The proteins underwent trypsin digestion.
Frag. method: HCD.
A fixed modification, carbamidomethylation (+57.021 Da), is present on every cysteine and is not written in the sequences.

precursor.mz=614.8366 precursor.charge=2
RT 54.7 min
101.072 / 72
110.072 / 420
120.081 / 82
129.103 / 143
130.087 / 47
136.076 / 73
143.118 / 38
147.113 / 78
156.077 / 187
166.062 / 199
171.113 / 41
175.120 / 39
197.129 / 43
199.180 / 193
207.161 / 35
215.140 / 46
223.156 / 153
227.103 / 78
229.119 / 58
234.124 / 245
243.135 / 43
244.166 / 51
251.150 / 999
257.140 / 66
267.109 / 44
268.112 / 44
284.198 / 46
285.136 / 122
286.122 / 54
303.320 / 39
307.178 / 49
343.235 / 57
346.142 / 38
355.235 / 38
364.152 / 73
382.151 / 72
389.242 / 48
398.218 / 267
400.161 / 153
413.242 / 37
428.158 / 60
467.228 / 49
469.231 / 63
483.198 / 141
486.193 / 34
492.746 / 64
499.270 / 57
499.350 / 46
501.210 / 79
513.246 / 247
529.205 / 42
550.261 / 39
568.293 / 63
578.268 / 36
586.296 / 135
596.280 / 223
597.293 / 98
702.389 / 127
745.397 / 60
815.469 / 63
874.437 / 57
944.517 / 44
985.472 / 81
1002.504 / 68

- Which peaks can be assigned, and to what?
  147.113 (y1 +K) | 499.270 (y4 +HQS) | 745.397 (y6 +FV) | 874.437 (y7 +E) | 1002.504 (y8 +Q) | 355.235 (b3 +LIQ) | 129.103 (y1-H2O) | 130.087 (y1-NH3) | 985.472 (y8-NH3) | 492.746 (y8-H2O(2+)) | 199.180 (a2) | 101.072 (Q immonium) | 110.072 (H immonium) | 120.081 (F immonium)

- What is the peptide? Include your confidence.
  LIQEFVHQSK
Certainty: high

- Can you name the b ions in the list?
  b3.